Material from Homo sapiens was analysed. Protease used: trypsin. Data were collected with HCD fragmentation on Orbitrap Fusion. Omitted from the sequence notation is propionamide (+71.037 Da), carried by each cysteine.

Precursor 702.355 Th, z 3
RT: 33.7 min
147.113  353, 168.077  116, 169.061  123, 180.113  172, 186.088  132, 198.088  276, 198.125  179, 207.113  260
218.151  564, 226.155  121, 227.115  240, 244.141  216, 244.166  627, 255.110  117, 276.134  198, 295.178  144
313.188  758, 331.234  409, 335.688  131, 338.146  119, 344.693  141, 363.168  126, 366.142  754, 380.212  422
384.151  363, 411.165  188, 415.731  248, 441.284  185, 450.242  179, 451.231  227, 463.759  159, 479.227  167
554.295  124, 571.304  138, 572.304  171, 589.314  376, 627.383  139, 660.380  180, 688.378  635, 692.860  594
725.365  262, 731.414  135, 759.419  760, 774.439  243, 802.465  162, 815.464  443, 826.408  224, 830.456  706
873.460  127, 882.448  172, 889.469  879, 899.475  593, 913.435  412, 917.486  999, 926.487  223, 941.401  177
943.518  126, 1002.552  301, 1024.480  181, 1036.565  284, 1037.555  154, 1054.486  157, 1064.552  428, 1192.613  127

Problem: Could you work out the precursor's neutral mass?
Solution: M = (m/z − 1.00728) × 3 = 2104.043 Da.

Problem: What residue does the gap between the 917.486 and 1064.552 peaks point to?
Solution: The residue mass of phenylalanine (F) is 147.068, which matches the gap of 147.066.

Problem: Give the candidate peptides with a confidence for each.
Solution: SRPFTVAASFQSTSVKS(+79.97)PK (prob. 0.98)

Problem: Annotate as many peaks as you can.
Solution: b9 917.486; b7 759.419; y3-H3PO4 313.188; b8 830.456; b6 688.378; y2 244.166; b9-H2O 899.475; y8-H3PO4 815.464; b10 1064.552; b7++ 380.212; y8 913.435; b5 589.314; y1 147.113; a10 1036.565; y6 725.365; b8++ 415.731; b2-NH3 227.115; y7 826.408; b2 244.141; FQ internal 276.134; y3 411.165; y4-H3PO4 441.284; y9-NH3 1024.480; a6 660.380; b9-H2O++ 450.242; b17-H3PO4++ 882.448; a8 802.465; b6++ 344.693; y6-H3PO4 627.383; b5-H2O 571.304; b6-H2O++ 335.688; b11 1192.613; y9-H3PO4 943.518; SFQ internal 363.168; y2-H2O 226.155